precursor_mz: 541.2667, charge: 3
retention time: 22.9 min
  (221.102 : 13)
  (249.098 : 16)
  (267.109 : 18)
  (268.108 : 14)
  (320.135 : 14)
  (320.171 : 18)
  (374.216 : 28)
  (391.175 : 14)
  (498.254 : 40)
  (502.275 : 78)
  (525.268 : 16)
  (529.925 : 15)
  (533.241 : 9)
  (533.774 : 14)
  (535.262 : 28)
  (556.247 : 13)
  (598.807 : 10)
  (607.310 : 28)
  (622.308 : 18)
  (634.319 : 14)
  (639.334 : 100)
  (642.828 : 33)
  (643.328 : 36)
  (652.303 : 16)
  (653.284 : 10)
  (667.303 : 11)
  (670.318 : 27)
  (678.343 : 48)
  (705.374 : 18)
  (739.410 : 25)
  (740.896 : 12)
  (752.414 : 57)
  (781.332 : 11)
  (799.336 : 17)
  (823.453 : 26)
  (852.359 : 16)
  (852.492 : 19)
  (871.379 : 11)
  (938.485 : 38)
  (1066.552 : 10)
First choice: EHAAFQDAIHQAQR
Match confidence: 99%
Next best: none in contention
Modified residues: none | Monoisotopic mass: 1620.7757 Da | Precursor mass error: +1.6 ppm | Bonds covered: 11 of 13 | Stretches of unproven order: A12-R14
Marked peaks: 374.216 y3; 502.275 y4; 639.334 y5; 320.171 y5++; 752.414 y6; 823.453 y7; 938.485 y8; 1066.552 y9; 533.774 y9++; 607.310 y10++; 642.828 y11++; 678.343 y12++; 498.254 y13+++; 267.109 b2; 556.247 b5; 799.336 b7; 622.308 y5-NH3; 525.268 y9-NH3++; 634.319 y11-NH3++; 249.098 b2-H2O; 320.135 b3-H2O; 391.175 b4-H2O; 781.332 b7-H2O; 852.359 b8-H2O; 535.262 prec-H2O+++; 643.328 y11++ isotope

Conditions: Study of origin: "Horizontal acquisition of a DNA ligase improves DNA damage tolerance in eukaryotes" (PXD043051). The sample is from Adineta vaga. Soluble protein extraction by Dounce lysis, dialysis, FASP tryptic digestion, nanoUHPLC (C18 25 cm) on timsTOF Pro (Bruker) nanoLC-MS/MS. The sample: material: whole animal soluble protein extract. For digestion, trypsin was used. Spectra were acquired on timsTOF Pro.